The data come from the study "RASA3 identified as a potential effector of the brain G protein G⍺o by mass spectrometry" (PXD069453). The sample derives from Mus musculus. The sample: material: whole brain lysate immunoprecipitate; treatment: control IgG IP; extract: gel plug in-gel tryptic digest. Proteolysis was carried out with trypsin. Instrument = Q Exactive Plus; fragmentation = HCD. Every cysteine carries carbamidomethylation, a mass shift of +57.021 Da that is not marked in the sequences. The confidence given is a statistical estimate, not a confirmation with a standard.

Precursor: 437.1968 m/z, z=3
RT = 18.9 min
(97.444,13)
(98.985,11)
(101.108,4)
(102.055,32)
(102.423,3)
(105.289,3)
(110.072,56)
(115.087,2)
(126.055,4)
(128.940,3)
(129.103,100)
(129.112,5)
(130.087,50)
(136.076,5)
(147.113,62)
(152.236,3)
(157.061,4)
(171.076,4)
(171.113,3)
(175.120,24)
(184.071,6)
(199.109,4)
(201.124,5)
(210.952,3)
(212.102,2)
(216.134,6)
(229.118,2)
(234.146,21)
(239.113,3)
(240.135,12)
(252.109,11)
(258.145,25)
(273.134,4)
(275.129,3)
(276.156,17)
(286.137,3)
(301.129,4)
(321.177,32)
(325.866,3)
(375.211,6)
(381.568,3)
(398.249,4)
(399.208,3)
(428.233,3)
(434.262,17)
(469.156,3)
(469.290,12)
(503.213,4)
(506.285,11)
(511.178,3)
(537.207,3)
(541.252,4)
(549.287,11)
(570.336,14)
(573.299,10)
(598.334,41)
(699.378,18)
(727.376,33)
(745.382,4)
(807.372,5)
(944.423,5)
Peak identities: y1 +K at 147.113 | y2 +S at 234.146 | y3 +S at 321.177 | y4 +I at 434.262 | y5 +N[Deamidated] at 549.287 | y7 +EE at 807.372 | y8 +H at 944.423 | y9 2+ +H at 541.252 | b4 at 503.213 | b4 2+ at 252.109 | y1-H2O at 129.103 | y1-NH3 at 130.087 | y2-H2O at 216.134 | int(HEEN[Deamidated]) at 511.178 | immonium K at 101.108 | immonium E at 102.055 | immonium H at 110.072
Best hit: NNHHEEN[Deamidated]ISSK 99%
Mods: deamidation on N7; Chemical formula: C52H80N18O22; Calculated monoisotopic mass: 1308.5695 Da; Precursor error: -0.7 ppm; Explained intensity: 55%; Cleavages seen: 8 of 10; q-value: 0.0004; Organism: Mus musculus; Neutral mass: 1308.569 Da